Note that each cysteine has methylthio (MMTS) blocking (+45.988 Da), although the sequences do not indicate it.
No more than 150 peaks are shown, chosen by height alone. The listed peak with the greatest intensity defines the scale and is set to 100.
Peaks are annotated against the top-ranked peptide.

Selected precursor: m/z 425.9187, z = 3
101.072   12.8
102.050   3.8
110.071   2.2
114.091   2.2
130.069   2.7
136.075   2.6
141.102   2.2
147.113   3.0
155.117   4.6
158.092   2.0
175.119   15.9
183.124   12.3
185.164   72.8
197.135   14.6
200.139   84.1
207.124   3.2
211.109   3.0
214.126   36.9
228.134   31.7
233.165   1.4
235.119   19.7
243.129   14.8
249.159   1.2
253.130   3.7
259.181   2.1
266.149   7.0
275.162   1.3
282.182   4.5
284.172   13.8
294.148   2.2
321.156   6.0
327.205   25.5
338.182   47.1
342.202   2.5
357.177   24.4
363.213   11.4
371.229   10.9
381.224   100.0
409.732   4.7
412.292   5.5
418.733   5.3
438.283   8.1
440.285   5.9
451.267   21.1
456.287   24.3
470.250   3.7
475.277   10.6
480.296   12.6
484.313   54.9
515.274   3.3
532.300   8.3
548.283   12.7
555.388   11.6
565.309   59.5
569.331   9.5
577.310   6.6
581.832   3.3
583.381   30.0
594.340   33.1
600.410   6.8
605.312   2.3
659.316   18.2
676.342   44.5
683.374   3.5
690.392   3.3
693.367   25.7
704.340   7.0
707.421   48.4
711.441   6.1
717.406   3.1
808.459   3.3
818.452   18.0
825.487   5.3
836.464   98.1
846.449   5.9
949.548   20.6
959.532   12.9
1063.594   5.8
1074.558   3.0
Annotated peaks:
147.113: y1 +K
284.172: y2 +H
381.224: y3 +P
480.296: y4 +V
594.340: y5 +N
707.421: y6 +I
836.464: y7 +E
418.733: y7^2+
949.548: y8 +I
475.277: y8^2+
1063.594: y9 +N
532.300: y9^2+
581.832: y10^2+ +V
327.205: b3 +IVN
440.285: b4 +I
569.331: b5 +E
363.213: y3-18
577.310: y5-17
690.392: y6-17
818.452: y7-18
409.732: y7-18^2+
185.164: a2
412.292: a4
357.177: int NIE
110.071: H immonium
Peptide: IVNIEINVPHK (confidence 0.99)
PTMs: none | Elemental formula: C58H98N16O16 | Calculated monoisotopic mass: 1274.7347 Da | Precursor error: -0.3 ppm | Neutral mass: 1274.734 Da | Stretches of unproven order: none

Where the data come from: The origin of the sample is Paramecium triaurelia. Recorded for this sample: strain: 51; material: whole cells; time: about 1.5 h before onset of autogamy; extract: anti-FLAG immunoprecipitation. The protease used was trypsin. Spectra from LTQ Orbitrap Elite.